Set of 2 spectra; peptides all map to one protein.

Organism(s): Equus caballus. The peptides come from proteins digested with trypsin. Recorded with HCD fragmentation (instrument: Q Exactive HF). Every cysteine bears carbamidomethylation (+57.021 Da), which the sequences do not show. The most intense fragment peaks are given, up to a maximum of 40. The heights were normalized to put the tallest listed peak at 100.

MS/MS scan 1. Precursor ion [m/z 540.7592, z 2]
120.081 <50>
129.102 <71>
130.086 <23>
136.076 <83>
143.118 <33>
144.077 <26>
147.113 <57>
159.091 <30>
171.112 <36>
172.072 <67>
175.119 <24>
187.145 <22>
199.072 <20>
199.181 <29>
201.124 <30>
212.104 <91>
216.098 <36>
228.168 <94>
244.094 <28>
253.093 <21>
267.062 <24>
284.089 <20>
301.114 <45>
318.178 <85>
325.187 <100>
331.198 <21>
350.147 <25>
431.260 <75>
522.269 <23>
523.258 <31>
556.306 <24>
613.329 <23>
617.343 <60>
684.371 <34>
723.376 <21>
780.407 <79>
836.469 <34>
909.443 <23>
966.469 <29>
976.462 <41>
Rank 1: NGEYWLGNK
Probability: 0.99
Fragment annotation: y1-H2O (129.102); y1-NH3 (130.086); imm(Y) (136.076); int LG-CO (143.118); a2 (144.077); y1 (147.113); imm(W) (159.091); int LG (171.112); b2 (172.072); b3-NH3 (284.089); b3 (301.114); y3 (318.178); int YW (350.147); y4 (431.260); y5 (617.343); y6 (780.407); y7 (909.443); y8 (966.469)

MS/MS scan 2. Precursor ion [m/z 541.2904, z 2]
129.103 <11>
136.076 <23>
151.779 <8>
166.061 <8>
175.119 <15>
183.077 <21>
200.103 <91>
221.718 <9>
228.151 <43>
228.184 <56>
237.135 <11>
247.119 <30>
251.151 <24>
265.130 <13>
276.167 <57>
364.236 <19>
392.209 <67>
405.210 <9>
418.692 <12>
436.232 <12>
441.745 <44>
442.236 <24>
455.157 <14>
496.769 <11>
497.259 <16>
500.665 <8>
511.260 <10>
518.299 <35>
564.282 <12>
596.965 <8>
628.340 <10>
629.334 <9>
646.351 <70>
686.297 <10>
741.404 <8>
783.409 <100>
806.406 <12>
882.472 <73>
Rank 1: AQVHQLETR
Probability: 0.99
Fragment annotation: y1 (175.119); b2-NH3 (183.077); b2 (200.103); int VH (237.135); y2 (276.167); y6^2 (392.209); y3 (405.210); b4 (436.232); y7^2 (441.745); y8-H2O^2 (496.769); y8-NH3^2 (497.259); y4 (518.299); b5 (564.282); y5-H2O (628.340); y5-NH3 (629.334); y5 (646.351); y6 (783.409); b7 (806.406); y7 (882.472)

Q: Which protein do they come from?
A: Fibrinogen-like protein 1 (FGL1, A0A9L0RPP3).

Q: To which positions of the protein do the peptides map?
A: AQVHQLETR (38-46), NGEYWLGNK (154-162).

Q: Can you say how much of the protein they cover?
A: 18 of the 344 residues, or 5%.